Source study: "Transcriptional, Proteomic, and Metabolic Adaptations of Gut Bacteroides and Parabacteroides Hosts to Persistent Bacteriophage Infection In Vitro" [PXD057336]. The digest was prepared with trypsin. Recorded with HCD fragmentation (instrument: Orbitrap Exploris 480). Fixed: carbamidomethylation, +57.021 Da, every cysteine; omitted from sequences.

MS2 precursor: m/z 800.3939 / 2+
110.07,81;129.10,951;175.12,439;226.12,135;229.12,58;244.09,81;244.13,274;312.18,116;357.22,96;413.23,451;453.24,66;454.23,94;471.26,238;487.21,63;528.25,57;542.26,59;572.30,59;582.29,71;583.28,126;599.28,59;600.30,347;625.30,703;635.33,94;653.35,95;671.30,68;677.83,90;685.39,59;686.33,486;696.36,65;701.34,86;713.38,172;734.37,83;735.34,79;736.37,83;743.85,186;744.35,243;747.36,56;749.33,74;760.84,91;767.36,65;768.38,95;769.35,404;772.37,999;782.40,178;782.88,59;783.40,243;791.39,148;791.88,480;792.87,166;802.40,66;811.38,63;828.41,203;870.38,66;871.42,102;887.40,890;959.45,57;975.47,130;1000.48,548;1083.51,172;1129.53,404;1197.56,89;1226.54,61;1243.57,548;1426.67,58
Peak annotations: 175.12: y1 +R, 312.18: y2 +H, 413.23: y3 +T, 528.25: y4 +D, 625.30: y5 +P, 772.37: y6 +F, 887.40: y7 +D, 1000.48: y8 +I, 1129.53: y9 +E, 1243.57: y10 +N, 686.33: y11++ +K, 743.85: y12++ +D, 229.12: b2 +ID, 471.26: b4 +KN, 600.30: b5 +E, 713.38: b6 +I, 828.41: b7 +D, 975.47: b8 +F, 870.38: y7-NH3, 1226.54: y10-NH3, 677.83: y11-NH3++, 453.24: b4-H2O, 454.23: b4-NH3, 582.29: b5-H2O, 583.28: b5-NH3, 696.36: b6-NH3, 811.38: b7-NH3, 685.39: a6, 791.39: prec-H2O++, 791.88: prec-NH3++, 244.09: internal-NE, 244.13: internal-DK, 487.21: internal-DKNE, 110.07: immonium H, 744.35: y12++ isotope
Shortlist:
1) IDKNEIDFPDTHR | 0.99
Modified residues: none
Elemental formula: C69H106N20O24
Error: +2.7 ppm
Intensity explained: 70%
Bonds covered: 12 of 12
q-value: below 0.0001
Order taken from the database: none